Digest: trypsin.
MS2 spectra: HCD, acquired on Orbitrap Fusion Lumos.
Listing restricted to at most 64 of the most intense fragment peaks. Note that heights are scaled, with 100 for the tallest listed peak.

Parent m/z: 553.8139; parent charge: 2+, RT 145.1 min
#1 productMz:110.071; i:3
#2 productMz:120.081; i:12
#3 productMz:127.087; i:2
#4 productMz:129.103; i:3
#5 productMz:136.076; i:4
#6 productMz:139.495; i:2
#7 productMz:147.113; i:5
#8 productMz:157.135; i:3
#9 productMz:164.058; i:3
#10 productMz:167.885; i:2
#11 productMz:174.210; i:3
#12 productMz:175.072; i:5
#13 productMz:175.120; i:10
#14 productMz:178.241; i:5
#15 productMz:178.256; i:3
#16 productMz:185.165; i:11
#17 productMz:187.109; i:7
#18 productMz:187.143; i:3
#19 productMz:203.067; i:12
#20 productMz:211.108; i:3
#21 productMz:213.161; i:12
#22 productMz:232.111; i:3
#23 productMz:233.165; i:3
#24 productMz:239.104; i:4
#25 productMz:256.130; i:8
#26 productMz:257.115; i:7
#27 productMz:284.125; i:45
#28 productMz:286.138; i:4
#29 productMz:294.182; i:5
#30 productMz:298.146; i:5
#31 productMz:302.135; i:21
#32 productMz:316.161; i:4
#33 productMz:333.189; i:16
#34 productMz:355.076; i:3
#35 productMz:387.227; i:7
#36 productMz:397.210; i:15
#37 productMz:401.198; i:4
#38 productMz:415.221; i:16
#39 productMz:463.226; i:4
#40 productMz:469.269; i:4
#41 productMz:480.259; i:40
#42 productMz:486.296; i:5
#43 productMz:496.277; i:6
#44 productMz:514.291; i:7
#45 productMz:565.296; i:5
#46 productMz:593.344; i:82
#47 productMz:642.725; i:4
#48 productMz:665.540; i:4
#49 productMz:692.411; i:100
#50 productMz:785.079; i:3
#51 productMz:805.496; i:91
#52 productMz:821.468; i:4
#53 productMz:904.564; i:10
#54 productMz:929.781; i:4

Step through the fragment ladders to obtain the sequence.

Taking the precursor at m/z 553.8139 with its charge of 2+, we get a neutral mass of 1105.613 Da.

y ladder from the C-terminus, baseline water + proton = 19.018:
y1 175.120: +156.102 = R
y3 333.189: +158.069 = perhaps A + S, or G + T (order unknown)
y4 480.259: +147.070 = F
y5 593.344: +113.085 = L/I
y6 692.411: +99.067 = V
y7 805.496: +113.085 = L/I
y8 904.564: +99.068 = V
From the last y ion to the whole peptide (MH+): 202.06 = perhaps D + S (order unknown)

In the b series, reading runs from the N-terminus and begins at a proton (1.007):
b2 203.067: +202.060 = perhaps A + M, or D + S (order unknown)
b3 302.135: +99.068 = V
b4 415.221: +113.086 = L/I
b5 514.291: +99.070 = V

These steps get as far as <gap 202.060>VLVLF<gap 158.069>R, leaving the gaps open. L stands for leucine or isoleucine, which have the same mass.

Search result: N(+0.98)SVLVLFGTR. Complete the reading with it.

Gap 202.060 -> N(+0.98)S (202.059)
Gap 158.069 -> GT (158.069)
Total: 1105.613 Da calculated, 1105.613 Da from the precursor.

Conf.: firm, 99%
Assignments: y6 at 692.411, y7 at 805.496, y5 at 593.344, b3-H2O at 284.125, y4 at 480.259, b3 at 302.135, y3 at 333.189, b4 at 415.221, b4-H2O at 397.210, VL internal at 213.161, b2 at 203.067, Imm-F at 120.081, VL-CO internal at 185.165, y1 at 175.120, y8 at 904.564, a4 at 387.227, b5 at 514.291, SV internal at 187.109, b5-H2O at 496.277, a2 at 175.072, a5 at 486.296, y4-NH3 at 463.226, y3-NH3 at 316.161